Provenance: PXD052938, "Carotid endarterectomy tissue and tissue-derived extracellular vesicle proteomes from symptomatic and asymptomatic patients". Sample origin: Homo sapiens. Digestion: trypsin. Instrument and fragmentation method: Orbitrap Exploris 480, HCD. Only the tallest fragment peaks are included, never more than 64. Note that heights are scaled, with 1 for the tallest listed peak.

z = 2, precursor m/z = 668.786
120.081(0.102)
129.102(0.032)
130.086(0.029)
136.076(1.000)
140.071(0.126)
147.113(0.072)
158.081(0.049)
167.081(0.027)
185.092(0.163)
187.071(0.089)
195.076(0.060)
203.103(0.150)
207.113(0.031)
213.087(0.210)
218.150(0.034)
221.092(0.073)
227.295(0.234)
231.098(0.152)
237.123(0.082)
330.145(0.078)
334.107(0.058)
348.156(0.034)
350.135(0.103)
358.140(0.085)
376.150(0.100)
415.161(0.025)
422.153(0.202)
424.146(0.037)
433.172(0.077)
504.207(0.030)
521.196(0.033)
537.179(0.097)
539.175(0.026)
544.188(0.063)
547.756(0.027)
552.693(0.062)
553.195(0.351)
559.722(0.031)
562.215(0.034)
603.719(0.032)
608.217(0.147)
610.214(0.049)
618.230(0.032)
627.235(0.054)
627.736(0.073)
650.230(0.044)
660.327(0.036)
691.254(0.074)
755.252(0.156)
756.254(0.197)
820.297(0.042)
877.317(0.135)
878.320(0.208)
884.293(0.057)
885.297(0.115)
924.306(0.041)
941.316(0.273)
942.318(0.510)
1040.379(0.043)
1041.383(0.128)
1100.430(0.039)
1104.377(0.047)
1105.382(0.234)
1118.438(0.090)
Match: not identified